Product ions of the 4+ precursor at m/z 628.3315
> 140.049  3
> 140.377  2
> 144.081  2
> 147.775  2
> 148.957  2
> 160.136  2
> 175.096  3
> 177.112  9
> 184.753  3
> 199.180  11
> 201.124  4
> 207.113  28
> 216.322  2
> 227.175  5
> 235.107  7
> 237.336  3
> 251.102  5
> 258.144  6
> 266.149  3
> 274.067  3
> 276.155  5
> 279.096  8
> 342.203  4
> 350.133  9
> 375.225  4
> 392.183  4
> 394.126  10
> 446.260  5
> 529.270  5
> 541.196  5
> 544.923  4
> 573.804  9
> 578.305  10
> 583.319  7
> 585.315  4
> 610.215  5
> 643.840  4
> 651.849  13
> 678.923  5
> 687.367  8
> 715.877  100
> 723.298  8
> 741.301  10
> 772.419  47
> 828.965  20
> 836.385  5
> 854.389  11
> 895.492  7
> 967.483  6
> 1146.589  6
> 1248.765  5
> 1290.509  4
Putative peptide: SFDYDLIIIGAGVGGHGAALHAVEK
How sure: 99%
Modifications: none
Formula: C114H176N30O34
Theoretical neutral mass: 2509.2965 Da
Error: +0.1 ppm
Intensity explained: 82%
Bond coverage: 14 of 24
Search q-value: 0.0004
Observed mass: 2509.297 Da
Residues whose order the peaks leave open: S1-F2, Y4-L6, G12-V13, G14-H16, G17-L20, E24-K25
Fragment annotation: y16²⁺ = 715.877, y17²⁺ = 772.419, a2 = 207.113, y18²⁺ = 828.965, y14²⁺ = 651.849, b7 = 854.389, int(LI-CO) = 199.180, int(DYD) = 394.126, b6 = 741.301, b3 = 350.133, y12²⁺ = 573.804, b6-H2O = 723.298, y15²⁺ = 687.367, int(DY) = 279.096, b2 = 235.107, y5 = 583.319, y9 = 895.492, y2-H2O = 258.144, b8 = 967.483, y12 = 1146.589, y4 = 446.260, b5-H2O = 610.215, int(DY-CO) = 251.102, y2 = 276.155, int(FDYD) = 541.196, b7-H2O = 836.385, int(LI) = 227.175, y3 = 375.225, int(DLI) = 342.203, int(YDL) = 392.183

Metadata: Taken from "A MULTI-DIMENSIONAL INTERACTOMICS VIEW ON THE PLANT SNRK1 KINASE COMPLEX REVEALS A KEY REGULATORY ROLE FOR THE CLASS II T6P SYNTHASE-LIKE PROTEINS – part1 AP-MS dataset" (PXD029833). The sample under study is from Arabidopsis thaliana. Proteolytic enzyme: trypsin.